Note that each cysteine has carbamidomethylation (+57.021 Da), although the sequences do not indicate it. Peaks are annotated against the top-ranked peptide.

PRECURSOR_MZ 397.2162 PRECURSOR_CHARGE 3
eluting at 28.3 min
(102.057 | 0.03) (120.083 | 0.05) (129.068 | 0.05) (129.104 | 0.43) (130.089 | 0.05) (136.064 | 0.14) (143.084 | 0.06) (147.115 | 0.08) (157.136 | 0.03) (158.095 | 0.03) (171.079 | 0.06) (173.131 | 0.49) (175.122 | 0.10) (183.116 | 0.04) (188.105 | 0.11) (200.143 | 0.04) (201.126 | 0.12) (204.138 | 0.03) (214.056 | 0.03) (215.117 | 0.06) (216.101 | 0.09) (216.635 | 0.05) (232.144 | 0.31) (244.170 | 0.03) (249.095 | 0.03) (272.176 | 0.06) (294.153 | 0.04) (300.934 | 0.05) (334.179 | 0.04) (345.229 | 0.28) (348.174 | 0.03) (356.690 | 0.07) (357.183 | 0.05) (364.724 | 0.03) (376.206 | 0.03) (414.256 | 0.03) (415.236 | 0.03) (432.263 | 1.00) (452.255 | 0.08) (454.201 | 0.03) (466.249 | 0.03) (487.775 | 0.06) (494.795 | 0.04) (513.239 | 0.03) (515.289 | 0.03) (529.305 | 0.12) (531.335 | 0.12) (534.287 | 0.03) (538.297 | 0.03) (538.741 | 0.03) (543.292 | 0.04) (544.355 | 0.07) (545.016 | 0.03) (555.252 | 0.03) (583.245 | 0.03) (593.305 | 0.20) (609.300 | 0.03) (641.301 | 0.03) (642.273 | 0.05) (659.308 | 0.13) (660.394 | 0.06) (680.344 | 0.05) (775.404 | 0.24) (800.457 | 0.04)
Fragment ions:
175.122	y1+ +R
232.144	y2+ +G
345.229	y3+ +L
432.263	y4+ +S
216.635	y4++
531.335	y5+ +V
775.404	y7+ +DE
452.255	y8++ +K
487.775	y9++ +A
538.297	y10++ +T
216.101	b2+ +NT
415.236	b4+ +AK
659.308	b6+ +DE
158.095	y1-NH3+
215.117	y2-NH3+
414.256	y4-H2O+
513.239	b5-NH3+
641.301	b6-H2O+
188.105	a2+
173.131	internal SL-CO
183.116	internal SL-H2O
200.143	internal AK
201.126	internal SL
102.057	imm(E)
Interpretation: NTAKDEVSLGR
Match probability: 0.99
Modified residues: none
Molecular formula: C48H84N16O19
Theoretical neutral mass: 1188.6099 Da
Precursor mass error: +14.2 ppm
Share of listed intensity explained: 60%
Bonds covered: 9 of 10
Species: Carnobacterium divergens
Order taken from the database: D5-E6

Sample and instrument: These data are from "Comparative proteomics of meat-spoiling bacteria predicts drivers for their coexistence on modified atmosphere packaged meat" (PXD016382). The sample was digested using trypsin. Instrument: Q Exactive HF-X (fragmentation by HCD).